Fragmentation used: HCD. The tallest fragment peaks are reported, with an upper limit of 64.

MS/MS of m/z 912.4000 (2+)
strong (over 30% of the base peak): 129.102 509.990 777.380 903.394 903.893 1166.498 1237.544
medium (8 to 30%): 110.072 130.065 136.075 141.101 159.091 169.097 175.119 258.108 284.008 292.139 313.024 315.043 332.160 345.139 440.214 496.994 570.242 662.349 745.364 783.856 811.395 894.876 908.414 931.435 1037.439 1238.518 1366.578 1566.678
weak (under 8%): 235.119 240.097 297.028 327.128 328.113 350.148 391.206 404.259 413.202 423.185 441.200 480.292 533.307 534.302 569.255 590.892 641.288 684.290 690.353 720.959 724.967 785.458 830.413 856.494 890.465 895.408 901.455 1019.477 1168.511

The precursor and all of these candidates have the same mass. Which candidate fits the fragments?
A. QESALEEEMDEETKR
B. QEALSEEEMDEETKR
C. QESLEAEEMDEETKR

C, which is QESLEAEEMDEETKR. Ion types: b and y; matched: 12 for A, 11 for B and 14 for C.

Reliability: 99%
Ion assignments: 175.119 [y_1]; 240.097 [b_2-H2O]; 258.108 [b_2]; 327.128 [b_3-H2O]; 328.113 [b_3-NH3]; 345.139 [b_3]; 404.259 [y_3]; 440.214 [b_4-H2O]; 441.200 [b_4-NH3]; 533.307 [y_4]; 569.255 [b_5-H2O]; 570.242 [b_5-NH3]; 641.288 [b_6-NH3]; 662.349 [y_5]; 777.380 [y_6]; 783.856 [y_13++]; 903.394 [parent-H2O++]; 903.893 [parent-NH3++]; 908.414 [y_7]; 1037.439 [y_8]; 1166.498 [y_9]; 1237.544 [y_10]; 1366.578 [y_11]; 1566.678 [y_13]